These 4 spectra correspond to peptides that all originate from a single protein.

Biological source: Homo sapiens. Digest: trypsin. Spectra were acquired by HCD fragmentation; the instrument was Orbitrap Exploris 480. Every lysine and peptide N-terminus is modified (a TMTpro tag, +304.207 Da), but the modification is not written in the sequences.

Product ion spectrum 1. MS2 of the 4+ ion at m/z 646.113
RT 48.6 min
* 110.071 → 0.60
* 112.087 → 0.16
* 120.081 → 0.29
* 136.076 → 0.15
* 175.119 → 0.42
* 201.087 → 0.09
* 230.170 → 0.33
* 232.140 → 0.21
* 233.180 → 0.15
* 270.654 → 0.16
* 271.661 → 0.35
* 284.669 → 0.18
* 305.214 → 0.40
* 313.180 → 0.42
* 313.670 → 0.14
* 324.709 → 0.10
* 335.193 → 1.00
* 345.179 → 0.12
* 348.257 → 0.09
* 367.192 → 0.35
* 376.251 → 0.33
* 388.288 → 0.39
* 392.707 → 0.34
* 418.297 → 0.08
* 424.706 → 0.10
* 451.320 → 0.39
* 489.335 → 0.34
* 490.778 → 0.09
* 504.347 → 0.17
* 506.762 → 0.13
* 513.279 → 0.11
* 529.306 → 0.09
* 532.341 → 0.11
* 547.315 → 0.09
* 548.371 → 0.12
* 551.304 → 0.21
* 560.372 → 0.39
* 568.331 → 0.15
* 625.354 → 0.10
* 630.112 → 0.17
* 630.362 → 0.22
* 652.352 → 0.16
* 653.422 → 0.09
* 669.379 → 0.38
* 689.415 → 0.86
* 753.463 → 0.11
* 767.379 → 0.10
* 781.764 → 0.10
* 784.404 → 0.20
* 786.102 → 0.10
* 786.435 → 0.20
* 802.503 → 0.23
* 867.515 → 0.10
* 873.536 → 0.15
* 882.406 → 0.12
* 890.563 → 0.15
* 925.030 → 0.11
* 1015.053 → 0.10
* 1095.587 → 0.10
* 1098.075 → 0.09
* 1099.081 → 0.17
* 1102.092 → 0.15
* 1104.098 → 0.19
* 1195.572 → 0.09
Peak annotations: y1 +R = 175.119; y2 +G = 232.140; y6++ = 367.192; y7++ +D = 424.706; b1 +A = 376.251; b2 +L = 489.335; b3 +A = 560.372; b4 +E = 689.415; b5 +I = 802.503; b6 +A = 873.536; b7++ +K = 653.422; b9++ +AE = 753.463; b11++ +LD = 867.515; b12++ +D = 925.030; y5-CH4SO = 568.331; y6-CH4SO = 669.379; y6-CH4SO++ = 335.193; y7-CH4SO = 784.404; y7-CH4SO++ = 392.707; a1 = 348.257; precursor-CH4SO++++ = 630.112; R-NH3 immonium = 112.087; intact tag = 305.214; precursor-CH4SO++++ 13C = 630.362
Plausible peptides:
* ALAEIAKAELDDTPM(ox)RGR, probability 99%

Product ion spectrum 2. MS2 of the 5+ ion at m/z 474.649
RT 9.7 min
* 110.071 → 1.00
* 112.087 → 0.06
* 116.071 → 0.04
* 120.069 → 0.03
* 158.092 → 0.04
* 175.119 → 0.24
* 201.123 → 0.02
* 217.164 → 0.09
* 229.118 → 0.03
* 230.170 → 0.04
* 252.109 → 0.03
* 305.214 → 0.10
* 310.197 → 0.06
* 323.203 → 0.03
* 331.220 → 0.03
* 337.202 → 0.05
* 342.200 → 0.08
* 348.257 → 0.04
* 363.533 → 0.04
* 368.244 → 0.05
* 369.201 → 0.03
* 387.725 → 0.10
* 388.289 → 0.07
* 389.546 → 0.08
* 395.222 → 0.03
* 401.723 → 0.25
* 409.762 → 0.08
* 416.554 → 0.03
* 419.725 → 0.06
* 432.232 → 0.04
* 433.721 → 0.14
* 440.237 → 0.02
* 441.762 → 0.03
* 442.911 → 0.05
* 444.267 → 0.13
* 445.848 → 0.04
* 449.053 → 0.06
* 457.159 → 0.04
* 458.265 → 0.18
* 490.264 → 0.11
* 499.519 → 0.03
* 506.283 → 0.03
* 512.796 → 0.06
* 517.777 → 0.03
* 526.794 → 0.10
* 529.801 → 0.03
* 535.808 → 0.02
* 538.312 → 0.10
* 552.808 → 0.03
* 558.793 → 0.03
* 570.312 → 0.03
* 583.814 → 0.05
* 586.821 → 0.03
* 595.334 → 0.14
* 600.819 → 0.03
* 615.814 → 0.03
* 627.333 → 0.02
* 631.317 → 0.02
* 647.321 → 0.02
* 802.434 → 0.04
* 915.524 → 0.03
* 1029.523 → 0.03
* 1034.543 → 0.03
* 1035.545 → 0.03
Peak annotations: y1 +R = 175.119; y3++ +QK = 368.244; y4++ +M(ox) = 441.762; y5++ +E = 506.283; y6++ +Q = 570.312; y7++ +N = 627.333; b3++ +RM(ox)E = 369.201; b4++ +E = 433.721; b5++ +L = 490.264; b6++ +H = 558.793; b7++ +N = 615.814; y1-NH3 = 158.092; y4-CH4SO++ = 409.762; y6-CH4SO++ = 538.312; y7-CH4SO++ = 595.334; b4-CH4SO = 802.434; b5-CH4SO = 915.524; H immonium = 110.071; R-NH3 immonium = 112.087; intact tag = 305.214
Plausible peptides:
* RM(ox)EELHNQEM(ox)QKR, probability 99%

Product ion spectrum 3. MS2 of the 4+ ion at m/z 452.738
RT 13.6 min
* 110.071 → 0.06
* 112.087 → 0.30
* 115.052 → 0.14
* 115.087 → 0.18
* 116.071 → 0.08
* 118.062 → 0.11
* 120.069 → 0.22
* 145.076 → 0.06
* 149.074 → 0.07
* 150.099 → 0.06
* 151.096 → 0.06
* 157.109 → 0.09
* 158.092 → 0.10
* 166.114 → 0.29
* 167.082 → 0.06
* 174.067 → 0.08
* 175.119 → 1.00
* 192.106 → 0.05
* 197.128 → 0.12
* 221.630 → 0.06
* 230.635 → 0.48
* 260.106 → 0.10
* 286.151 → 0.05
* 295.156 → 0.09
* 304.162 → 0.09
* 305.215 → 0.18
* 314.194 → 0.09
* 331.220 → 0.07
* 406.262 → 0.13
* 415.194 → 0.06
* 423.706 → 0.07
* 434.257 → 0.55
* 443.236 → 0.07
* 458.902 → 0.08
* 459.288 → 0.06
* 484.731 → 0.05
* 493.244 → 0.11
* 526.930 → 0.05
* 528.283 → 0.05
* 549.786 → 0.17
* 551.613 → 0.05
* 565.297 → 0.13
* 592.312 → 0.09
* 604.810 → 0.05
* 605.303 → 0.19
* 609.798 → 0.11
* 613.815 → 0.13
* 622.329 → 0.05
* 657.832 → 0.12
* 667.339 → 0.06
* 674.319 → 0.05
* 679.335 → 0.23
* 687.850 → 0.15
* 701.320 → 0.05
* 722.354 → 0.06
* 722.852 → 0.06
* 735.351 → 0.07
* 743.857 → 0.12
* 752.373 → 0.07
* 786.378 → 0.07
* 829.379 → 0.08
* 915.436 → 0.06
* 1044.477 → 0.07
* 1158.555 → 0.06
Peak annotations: y1 +R = 175.119; y2 +R = 331.220; y2++ = 166.114; y3++ +E = 230.635; y4++ +E = 295.156; y6++ +QE = 423.706; y9++ +QLR = 622.329; y10++ +M = 687.850; y10+++ = 458.902; b1 +E = 434.257; b2 +M = 565.297; y1-H2O = 157.109; y1-NH3 = 158.092; y2-NH3 = 314.194; y3-NH3 = 443.236; y3-H2O++ = 221.630; y4-H2O++ = 286.151; y5-NH3 = 701.320; y6-NH3 = 829.379; y6-NH3++ = 415.194; y7-NH3++ = 493.244; y8-NH3++ = 549.786; y9-NH3++ = 613.815; y10-NH3++ = 679.335; a1 = 406.262; internal-MQ = 260.106; R-NH3 immonium = 112.087; intact tag = 305.215
Plausible peptides:
* EMQLRQEEERR, probability 99%

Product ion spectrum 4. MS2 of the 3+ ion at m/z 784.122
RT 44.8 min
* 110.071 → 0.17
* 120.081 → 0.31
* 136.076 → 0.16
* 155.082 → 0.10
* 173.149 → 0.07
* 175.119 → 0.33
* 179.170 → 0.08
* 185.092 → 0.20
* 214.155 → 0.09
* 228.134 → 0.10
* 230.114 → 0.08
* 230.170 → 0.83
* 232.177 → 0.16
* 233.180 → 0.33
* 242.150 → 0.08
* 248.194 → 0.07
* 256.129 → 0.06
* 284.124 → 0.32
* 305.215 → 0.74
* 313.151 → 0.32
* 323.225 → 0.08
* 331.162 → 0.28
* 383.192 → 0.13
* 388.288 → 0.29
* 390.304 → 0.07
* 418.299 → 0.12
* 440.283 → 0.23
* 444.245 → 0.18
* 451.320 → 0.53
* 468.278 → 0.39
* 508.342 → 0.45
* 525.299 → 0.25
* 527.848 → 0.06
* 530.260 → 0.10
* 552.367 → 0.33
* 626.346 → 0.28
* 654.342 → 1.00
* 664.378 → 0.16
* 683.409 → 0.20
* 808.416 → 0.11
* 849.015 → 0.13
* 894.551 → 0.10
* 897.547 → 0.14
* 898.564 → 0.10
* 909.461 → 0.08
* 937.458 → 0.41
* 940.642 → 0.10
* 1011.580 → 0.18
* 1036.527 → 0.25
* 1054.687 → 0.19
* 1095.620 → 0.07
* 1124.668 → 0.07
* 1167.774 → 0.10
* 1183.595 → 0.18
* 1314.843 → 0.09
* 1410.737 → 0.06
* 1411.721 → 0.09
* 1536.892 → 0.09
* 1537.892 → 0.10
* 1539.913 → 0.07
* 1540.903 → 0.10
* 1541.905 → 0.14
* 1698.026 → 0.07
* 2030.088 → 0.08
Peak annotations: y1 +K = 451.320; y2 +G = 508.342; y3 +K = 940.642; y4 +N = 1054.687; y4++ = 527.848; y5 +I = 1167.774; y6 +F = 1314.843; y10++ = 849.015; b1 +Y = 468.278; b2 +G = 525.299; b3 +E = 654.342; b5 +PG = 808.416; b6 +E = 937.458; b7 +V = 1036.527; b8 +F = 1183.595; a1 = 440.283; a3 = 626.346; a6 = 909.461; internal-PG = 155.082; internal-IN = 228.134; internal-GEP = 284.124; internal-PGEV = 383.192; internal-PGEVF = 530.260; F immonium = 120.081; Y immonium = 136.076; intact tag = 305.215
Plausible peptides:
* YGEPGEVFINKGK, probability 99%

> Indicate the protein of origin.
Splicing factor, proline- and glutamine-rich (SFPQ, P23246).

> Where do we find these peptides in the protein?
YGEPGEVFINKGK (320-332), ALAEIAKAELDDTPMRGR (343-360), RMEELHNQEMQKR (548-560), EMQLRQEEERR (562-572).

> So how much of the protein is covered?
Out of 707 residues, 55; that is 8%.